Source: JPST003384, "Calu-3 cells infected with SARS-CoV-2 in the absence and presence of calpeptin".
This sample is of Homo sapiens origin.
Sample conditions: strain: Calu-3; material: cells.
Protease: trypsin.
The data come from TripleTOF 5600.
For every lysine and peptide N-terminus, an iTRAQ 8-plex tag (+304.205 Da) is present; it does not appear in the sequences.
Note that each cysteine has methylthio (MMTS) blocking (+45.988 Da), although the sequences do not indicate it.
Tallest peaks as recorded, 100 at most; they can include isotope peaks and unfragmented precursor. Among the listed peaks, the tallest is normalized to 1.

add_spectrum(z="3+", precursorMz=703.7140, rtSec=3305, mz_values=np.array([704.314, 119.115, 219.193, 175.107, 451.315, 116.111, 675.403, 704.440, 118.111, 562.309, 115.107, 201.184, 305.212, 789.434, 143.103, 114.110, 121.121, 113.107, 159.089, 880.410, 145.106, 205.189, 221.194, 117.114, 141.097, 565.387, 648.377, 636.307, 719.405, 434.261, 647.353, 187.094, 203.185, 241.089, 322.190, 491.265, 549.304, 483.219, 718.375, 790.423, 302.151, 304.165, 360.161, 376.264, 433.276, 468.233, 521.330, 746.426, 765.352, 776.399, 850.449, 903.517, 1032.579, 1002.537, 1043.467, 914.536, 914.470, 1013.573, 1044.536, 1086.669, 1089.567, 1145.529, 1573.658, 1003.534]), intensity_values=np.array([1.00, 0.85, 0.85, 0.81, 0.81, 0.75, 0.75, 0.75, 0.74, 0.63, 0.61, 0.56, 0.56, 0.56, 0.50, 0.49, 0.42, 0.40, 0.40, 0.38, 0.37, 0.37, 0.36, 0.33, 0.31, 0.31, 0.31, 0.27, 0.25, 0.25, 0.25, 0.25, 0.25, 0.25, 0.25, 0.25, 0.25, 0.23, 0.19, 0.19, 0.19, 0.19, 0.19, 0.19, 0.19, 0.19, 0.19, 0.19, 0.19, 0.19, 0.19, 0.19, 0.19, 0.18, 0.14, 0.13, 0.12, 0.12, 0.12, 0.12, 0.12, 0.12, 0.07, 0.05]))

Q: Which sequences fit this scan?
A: QEIFQEQLAAVPEFR
Conf.: 99%

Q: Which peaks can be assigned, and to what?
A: 119.115 is reporter, 116.111 is reporter, 675.403 is b3, 118.111 is reporter, 562.309 is b2, 115.107 is reporter, 305.212 is intact tag, 789.434 is y7, 114.110 is reporter, 121.121 is reporter, 113.107 is reporter, 117.114 is reporter, 647.353 is y5, 322.190 is y2, 433.276 is b1

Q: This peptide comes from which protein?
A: Coatomer subunit gamma-1 (COPG1, Q9Y678), residues 610 to 624.